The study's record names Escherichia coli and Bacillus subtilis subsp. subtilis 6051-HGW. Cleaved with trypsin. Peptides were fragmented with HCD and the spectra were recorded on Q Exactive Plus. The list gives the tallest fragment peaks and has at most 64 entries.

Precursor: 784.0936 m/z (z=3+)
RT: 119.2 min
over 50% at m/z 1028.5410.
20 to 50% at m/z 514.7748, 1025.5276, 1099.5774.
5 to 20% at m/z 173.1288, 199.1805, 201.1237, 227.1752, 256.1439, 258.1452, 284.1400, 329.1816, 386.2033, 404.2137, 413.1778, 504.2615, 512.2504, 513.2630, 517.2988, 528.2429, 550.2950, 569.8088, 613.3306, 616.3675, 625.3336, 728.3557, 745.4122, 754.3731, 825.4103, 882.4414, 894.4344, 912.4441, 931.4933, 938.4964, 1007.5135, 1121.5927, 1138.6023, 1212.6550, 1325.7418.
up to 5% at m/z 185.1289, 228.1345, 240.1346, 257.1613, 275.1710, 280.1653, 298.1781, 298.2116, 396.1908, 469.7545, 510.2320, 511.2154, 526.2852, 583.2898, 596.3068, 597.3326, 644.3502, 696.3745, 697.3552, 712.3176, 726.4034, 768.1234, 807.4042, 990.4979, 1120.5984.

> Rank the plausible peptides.
- TVQGNLDPSILLAPWEVIEQK [high]

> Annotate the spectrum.
275.1710 → y2+
404.2137 → y3+
517.2988 → y4+
616.3675 → y5+
745.4122 → y6+
931.4933 → y7+
1028.5410 → y8+
514.7748 → y8++
1099.5774 → y9+
550.2950 → y9++
1212.6550 → y10+
1325.7418 → y11+
201.1237 → b2+
329.1816 → b3+
386.2033 → b4+
613.3306 → b6+
728.3557 → b7+
825.4103 → b8+
912.4441 → b9+
1025.5276 → b10+
1138.6023 → b11+
257.1613 → y2-H2O+
258.1452 → y2-NH3+
596.3068 → b6-NH3+
807.4042 → b8-H2O+
894.4344 → b9-H2O+
1007.5135 → b10-H2O+
1120.5984 → b11-H2O+
1121.5927 → b11-NH3+
173.1288 → a2+
185.1289 → int LA
199.1805 → int IL-CO
227.1752 → int IL
228.1345 → int VQ
256.1439 → int PW-CO
280.1653 → int PSI-H2O
284.1400 → int PW
298.1781 → int PSI
298.2116 → int LLA
512.2504 → int PWEV
625.3336 → int PWEVI
754.3731 → int PWEVIE